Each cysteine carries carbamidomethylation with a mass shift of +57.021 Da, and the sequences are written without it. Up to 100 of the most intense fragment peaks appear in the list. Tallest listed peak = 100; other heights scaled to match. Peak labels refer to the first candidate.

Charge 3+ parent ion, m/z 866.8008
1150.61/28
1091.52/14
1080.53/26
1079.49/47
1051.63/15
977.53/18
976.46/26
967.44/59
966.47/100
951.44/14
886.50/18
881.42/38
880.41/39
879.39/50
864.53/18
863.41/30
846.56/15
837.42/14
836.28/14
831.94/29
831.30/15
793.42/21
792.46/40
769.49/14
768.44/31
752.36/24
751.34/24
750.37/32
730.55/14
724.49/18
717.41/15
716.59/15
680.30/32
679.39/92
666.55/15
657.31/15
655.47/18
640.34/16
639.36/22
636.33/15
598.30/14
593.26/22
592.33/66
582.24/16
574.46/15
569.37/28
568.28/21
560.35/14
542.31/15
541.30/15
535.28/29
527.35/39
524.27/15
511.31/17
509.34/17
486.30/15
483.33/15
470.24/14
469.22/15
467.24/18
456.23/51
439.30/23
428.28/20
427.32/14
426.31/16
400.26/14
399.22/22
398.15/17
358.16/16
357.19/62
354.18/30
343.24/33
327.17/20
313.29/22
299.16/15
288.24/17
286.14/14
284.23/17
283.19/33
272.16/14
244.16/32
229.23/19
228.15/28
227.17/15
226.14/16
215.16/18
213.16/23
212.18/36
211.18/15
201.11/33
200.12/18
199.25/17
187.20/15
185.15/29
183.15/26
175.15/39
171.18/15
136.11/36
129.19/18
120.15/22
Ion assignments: 966.47 (y9), 679.39 (y6), 592.33 (y5), 357.19 (b3), 967.44 (y9 iso1), 456.23 (b4), 879.39 (y8), 1079.49 (y10), 792.46 (y7), 175.15 (y1), 750.37 (b7-H2O), 680.30 (y6 iso1), 768.44 (b7), 535.28 (y4), 569.37 (b5), 228.15 (b2), 1150.61 (y11), 1080.53 (y10 iso1), 593.26 (y5 iso1), 793.42 (y7 iso1), 428.28 (a4), 200.12 (a2), 288.24 (y2), 358.16 (b3 iso1), 541.30 (a5), 1051.63 (b10), 769.49 (b7 iso1)
Candidate: INEVLAQLGLDPNAALSSLSGGW[+3.9949]LR, 0.85; or none of these, 0.15
Formula: C114H188N32O37 | Explained intensity: 40% | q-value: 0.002 | Residues the ladder does not order: I1-N2, A6-Q7, L8-L10, D11-A14, G22-W23

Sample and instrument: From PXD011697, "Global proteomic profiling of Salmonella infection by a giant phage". Proteolytic enzyme: trypsin. These spectra were measured on Orbitrap Fusion Lumos. Fragment masses are of low resolution, good to about 0.5 m/z.